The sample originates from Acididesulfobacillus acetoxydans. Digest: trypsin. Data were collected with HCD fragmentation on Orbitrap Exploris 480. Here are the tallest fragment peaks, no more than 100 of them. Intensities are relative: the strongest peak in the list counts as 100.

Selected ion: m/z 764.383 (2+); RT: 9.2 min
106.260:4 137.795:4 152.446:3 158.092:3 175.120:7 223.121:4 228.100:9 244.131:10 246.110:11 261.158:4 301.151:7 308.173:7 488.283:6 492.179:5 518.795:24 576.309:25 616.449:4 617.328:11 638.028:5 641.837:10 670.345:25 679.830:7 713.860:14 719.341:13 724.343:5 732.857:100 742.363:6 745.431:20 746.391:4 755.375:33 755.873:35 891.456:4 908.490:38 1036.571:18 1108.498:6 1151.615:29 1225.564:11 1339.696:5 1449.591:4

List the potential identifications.
TSGMN[+0.9840]KYKEEIAR
Reliability: 99%
Could also be: none found

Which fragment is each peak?
- 158.092: y1-NH3+
- 175.120: y1+
- 228.100: b3-H2O+
- 244.131: int N[+0.9840]K
- 246.110: b3+
- 488.283: y4+
- 492.179: b5+
- 518.795: y8++
- 576.309: y9++
- 617.328: y5+
- 641.837: y10++
- 670.345: y11++
- 713.860: y12++
- 745.431: y6+
- 755.375: p-H2O++
- 755.873: p-NH3++
- 891.456: y7-NH3+
- 908.490: y7+
- 1036.571: y8+
- 1151.615: y9+
- 1339.696: y11+

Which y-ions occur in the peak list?
y1, y4, y5, y6, y7, y8, y9, y10, y11 and y12.

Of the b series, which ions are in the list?
b3 and b5.

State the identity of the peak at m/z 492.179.
m/z 492.179, ion b5+, the first 5 residues (TSGMN), charge 1+.